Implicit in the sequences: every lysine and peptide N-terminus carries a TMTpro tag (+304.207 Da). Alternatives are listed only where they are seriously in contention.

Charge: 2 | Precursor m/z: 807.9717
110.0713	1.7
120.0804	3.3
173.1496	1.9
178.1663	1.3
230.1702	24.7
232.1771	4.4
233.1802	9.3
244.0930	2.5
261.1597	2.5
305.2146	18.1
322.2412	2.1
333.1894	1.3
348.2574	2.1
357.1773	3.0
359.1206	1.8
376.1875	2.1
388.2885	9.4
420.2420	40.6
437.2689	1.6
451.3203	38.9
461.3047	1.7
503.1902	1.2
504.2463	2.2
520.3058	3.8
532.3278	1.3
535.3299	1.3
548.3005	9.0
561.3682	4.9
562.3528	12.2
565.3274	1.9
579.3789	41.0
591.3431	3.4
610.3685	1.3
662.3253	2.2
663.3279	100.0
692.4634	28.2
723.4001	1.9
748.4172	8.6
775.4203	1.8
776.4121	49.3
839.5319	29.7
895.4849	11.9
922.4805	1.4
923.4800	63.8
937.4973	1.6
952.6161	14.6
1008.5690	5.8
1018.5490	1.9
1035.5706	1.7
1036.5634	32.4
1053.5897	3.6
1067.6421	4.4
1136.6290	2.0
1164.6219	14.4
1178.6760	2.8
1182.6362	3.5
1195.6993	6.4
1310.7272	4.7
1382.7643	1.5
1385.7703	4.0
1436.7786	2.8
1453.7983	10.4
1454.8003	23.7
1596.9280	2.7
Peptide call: DQDIFIQK - 0.99
PTMs: only the fixed ones | Formula: C61[13C]14H121N13[15N]4O21 | Mass error: +0.9 ppm | Share of listed intensity explained: 80% | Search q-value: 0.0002 | From protein: Biliverdin reductase A (Blvra, Q9CY64) | Organism: Mus musculus | Precursor neutral mass: 1613.929 Da
Peak annotations: {"451.3203": "y1", "579.3789": "y2", "692.4634": "y3", "839.5319": "y4", "952.6161": "y5", "1067.6421": "y6", "1195.6993": "y7", "420.2420": "b1", "548.3005": "b2", "663.3279": "b3", "776.4121": "b4", "923.4800": "b5", "1036.5634": "b6", "1164.6219": "b7", "561.3682": "y2-H2O", "562.3528": "y2-NH3", "1178.6760": "y7-NH3", "1018.5490": "b6-H2O", "520.3058": "a2", "748.4172": "a4", "895.4849": "a5", "1008.5690": "a6", "1136.6290": "a7", "244.0930": "internal QD", "261.1597": "internal IF", "357.1773": "internal QDI", "376.1875": "internal DIF", "504.2463": "internal QDIF", "120.0804": "immonium F", "305.2146": "tag ion"}

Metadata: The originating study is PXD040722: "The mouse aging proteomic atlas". organism=Mus musculus. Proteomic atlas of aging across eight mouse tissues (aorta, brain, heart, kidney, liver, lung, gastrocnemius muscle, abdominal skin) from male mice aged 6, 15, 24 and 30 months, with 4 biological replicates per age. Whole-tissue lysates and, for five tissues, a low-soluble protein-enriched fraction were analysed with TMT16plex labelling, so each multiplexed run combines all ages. Conditions of this sample: strain: C57BL/6J; genotype: wild type; mixed in run: ages 6, 15, 24 and 30 months. Peptides were produced with trypsin as the protease. Analysis was carried out on Orbitrap Fusion Lumos.